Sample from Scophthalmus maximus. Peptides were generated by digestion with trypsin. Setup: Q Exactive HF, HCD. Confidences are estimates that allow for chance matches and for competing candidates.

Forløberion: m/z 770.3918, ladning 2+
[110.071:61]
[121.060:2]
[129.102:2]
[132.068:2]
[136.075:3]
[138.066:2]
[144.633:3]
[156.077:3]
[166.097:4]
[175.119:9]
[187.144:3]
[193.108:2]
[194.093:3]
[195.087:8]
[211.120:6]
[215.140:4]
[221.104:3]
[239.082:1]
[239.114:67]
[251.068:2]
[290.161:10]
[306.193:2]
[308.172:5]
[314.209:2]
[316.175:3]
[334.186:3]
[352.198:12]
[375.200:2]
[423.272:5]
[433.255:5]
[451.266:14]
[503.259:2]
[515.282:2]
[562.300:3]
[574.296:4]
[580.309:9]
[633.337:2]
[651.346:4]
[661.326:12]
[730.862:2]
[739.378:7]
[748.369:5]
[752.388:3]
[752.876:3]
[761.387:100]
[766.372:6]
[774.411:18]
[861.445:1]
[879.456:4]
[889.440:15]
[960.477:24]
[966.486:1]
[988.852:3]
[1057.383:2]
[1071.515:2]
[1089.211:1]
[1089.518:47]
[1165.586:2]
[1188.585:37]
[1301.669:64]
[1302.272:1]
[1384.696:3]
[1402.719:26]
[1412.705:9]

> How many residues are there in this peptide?
The peptide is 14 residues long.

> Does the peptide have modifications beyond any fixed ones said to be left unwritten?
No reportable modification.

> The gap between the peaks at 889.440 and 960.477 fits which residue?
They sit 71.037 apart, and that matches alanine (A) (residue mass 71.037).

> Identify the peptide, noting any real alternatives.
{"HTLVEADISAQAER": 0.99}

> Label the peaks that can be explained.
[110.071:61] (imm H)
[121.060:2] (?)
[129.102:2] (?)
[132.068:2] (?)
[136.075:3] (?)
[138.066:2] (?)
[144.633:3] (?)
[156.077:3] (?)
[166.097:4] (?)
[175.119:9] (y1)
[187.144:3] (internal TL-CO)
[193.108:2] (?)
[194.093:3] (?)
[195.087:8] (?)
[211.120:6] (a2)
[215.140:4] (internal TL)
[221.104:3] (b2-H2O)
[239.082:1] (?)
[239.114:67] (b2)
[251.068:2] (?)
[290.161:10] (?)
[306.193:2] (?)
[308.172:5] (?)
[314.209:2] (internal TLV)
[316.175:3] (?)
[334.186:3] (b3-H2O)
[352.198:12] (b3)
[375.200:2] (y3)
[423.272:5] (a4)
[433.255:5] (b4-H2O)
[451.266:14] (b4)
[503.259:2] (y4)
[515.282:2] (?)
[562.300:3] (b5-H2O)
[574.296:4] (y5)
[580.309:9] (b5)
[633.337:2] (b6-H2O)
[651.346:4] (b6)
[661.326:12] (y6)
[730.862:2] (?)
[739.378:7] (?)
[748.369:5] (b7-H2O)
[752.388:3] (?)
[752.876:3] (?)
[761.387:100] (precursor-H2O^2)
[766.372:6] (b7)
[774.411:18] (y7)
[861.445:1] (b8-H2O)
[879.456:4] (b8)
[889.440:15] (y8)
[960.477:24] (y9)
[966.486:1] (b9)
[988.852:3] (?)
[1057.383:2] (?)
[1071.515:2] (y10-H2O)
[1089.211:1] (?)
[1089.518:47] (y10)
[1165.586:2] (b11)
[1188.585:37] (y11)
[1301.669:64] (y12)
[1302.272:1] (?)
[1384.696:3] (y13-H2O)
[1402.719:26] (y13)
[1412.705:9] (?)